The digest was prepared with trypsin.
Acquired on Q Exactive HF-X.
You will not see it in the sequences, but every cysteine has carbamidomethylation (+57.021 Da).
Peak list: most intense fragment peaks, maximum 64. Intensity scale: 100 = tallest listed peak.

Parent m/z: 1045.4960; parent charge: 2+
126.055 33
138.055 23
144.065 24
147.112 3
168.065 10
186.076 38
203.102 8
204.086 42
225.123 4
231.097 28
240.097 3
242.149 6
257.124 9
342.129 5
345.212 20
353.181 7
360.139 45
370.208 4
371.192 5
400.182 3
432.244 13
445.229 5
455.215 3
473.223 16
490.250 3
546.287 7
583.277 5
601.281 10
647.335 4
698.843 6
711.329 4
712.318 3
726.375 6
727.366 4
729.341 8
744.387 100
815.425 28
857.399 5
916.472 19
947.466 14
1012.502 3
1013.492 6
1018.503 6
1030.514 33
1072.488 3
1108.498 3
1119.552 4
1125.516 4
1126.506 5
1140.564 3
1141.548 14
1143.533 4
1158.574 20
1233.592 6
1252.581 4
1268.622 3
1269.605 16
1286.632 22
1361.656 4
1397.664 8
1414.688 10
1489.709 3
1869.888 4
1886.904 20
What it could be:
- TEELQQQNTAPTNSPTK, carrying O-linked sugar of composition HexNAc1 (+203.079 Da) at an undetermined site: 90%
Neutral mass: 2088.977 Da
Assignments:
126.055 33 unassigned
138.055 23 HexNAc fragment oxonium
144.065 24 HexNAc fragment oxonium
147.112 3 y1
168.065 10 HexNAc-2H2O oxonium
186.076 38 HexNAc-H2O oxonium
203.102 8 a2
204.086 42 HexNAc oxonium
225.123 4 unassigned
231.097 28 b2
240.097 3 unassigned
242.149 6 int(LQ)
257.124 9 int(QQ)
342.129 5 b3-H2O
345.212 20 y3
353.181 7 int(ELQ-H2O)
360.139 45 b3
370.208 4 int(LQQ)
371.192 5 int(ELQ)
400.182 3 int(PTNS)
432.244 13 y4
445.229 5 a4
455.215 3 b4-H2O
473.223 16 b4
490.250 3 unassigned
546.287 7 y5
583.277 5 b5-H2O
601.281 10 b5
647.335 4 y6
698.843 6 y13-H2O++
711.329 4 b6-H2O
712.318 3 b6-NH3
726.375 6 y7-H2O
727.366 4 y7-NH3
729.341 8 b6
744.387 100 y7
815.425 28 y8
857.399 5 b7
916.472 19 y9
947.466 14 unassigned
1012.502 3 y10-H2O
1013.492 6 y10-NH3
1018.503 6 unassigned
1030.514 33 y10
1072.488 3 b9
1108.498 3 unassigned
1119.552 4 unassigned
1125.516 4 b10-H2O
1126.506 5 b10-NH3
1140.564 3 y11-H2O
1141.548 14 y11-NH3
1143.533 4 b10
1158.574 20 y11
1233.592 6 unassigned
1252.581 4 unassigned
1268.622 3 y12-H2O
1269.605 16 y12-NH3
1286.632 22 y12
1361.656 4 unassigned
1397.664 8 y13-NH3
1414.688 10 y13
1489.709 3 unassigned
1869.888 4 unassigned
1886.904 20 Y0